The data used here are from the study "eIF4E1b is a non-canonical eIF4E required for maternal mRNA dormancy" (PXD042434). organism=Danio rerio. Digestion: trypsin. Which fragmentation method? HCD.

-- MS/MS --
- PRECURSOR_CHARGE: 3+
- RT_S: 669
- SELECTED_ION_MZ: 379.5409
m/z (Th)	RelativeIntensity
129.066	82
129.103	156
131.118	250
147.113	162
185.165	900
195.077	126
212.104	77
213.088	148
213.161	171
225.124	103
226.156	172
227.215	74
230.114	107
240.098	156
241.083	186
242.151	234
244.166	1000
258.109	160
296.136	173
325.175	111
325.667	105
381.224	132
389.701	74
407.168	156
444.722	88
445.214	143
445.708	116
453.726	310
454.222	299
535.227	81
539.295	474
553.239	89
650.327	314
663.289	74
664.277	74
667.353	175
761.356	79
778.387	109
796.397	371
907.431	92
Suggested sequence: VLQEQGTHPK (0.99)
Theoretical neutral mass: 1135.5986 Da
Share of listed intensity explained: 75%
Cleavages seen: 7 of 9
Protein's organism: Danio rerio
Measured neutral mass: 1135.601 Da
Fragment matches: 147.11 -> y1 | 244.17 -> y2 | 381.22 -> y3 | 539.30 -> y5 | 667.35 -> y6 | 796.40 -> y7 | 213.16 -> b2 | 129.10 -> y1-18 | 226.16 -> y2-18 | 650.33 -> y6-17 | 325.18 -> y6-18(2+) | 325.67 -> y6-17(2+) | 778.39 -> y7-18 | 389.70 -> y7-18(2+) | 907.43 -> y8-17 | 453.73 -> y8-18(2+) | 454.22 -> y8-17(2+) | 185.17 -> a2 | 230.11 -> int(QE-28) | 240.10 -> int(QE-18) | 242.15 -> int(LQ) | 258.11 -> int(QE) | 296.14 -> int(GTH)